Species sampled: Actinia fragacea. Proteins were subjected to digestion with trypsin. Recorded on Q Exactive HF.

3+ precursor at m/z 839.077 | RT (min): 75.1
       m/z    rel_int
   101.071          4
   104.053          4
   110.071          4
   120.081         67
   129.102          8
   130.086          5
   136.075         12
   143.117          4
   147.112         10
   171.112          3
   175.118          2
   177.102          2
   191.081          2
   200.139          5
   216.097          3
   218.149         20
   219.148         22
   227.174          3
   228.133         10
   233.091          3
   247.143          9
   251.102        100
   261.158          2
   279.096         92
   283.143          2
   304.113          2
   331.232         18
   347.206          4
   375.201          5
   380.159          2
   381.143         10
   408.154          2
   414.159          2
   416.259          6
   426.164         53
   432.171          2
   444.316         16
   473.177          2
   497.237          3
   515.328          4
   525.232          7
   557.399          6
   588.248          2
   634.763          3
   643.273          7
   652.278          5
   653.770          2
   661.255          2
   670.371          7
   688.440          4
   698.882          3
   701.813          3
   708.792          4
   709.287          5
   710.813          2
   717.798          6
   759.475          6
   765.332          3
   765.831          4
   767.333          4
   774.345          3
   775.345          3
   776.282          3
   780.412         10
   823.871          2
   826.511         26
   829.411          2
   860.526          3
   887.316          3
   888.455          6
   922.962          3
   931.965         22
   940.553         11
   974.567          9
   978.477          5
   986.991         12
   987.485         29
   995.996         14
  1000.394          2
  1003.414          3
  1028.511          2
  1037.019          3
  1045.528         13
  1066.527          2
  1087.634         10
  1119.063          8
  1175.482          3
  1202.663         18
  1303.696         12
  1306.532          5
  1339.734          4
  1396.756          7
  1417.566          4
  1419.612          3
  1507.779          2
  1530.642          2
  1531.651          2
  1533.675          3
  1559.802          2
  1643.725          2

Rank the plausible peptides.
DYFVQSTDYGHDLNTAMILLAK 0.99

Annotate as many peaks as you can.
y1 +K (147.112); y2 +A (218.149); y3 +L (331.232); y4 +L (444.316); y5 +I (557.399); y6 +M (688.440); y7 +A (759.475); y8 +T (860.526); y9 +N (974.567); y12 +HDL (1339.734); y12^2 (670.371); y13 +G (1396.756); y13^2 (698.882); y14^2 +Y (780.412); y16^2 +TD (888.455); y17^2 +S (931.965); y18^2 +Q (995.996); y19^2 +V (1045.528); y20^2 +F (1119.063); b2 +DY (279.096); b3 +F (426.164); b4 +V (525.232); y1-18 (129.102); y1-17 (130.086); y2-18 (200.139); y15-17^2 (829.411); y17-18^2 (922.962); y18-18^2 (986.991); y18-17^2 (987.485); y19-17^2 (1037.019); b3-18 (408.154); a2 (251.102); a4 (497.237); internal-QS (216.097); internal-FV-28 (219.148); internal-IL (227.174); internal-VQ (228.133); internal-FV (247.143); internal-STD (304.113); internal-FVQ (375.201); internal-QSTD (432.171); internal-DYGH (473.177); imm. Q (101.071); imm. M (104.053); imm. H (110.071); imm. F (120.081); imm. Y (136.075)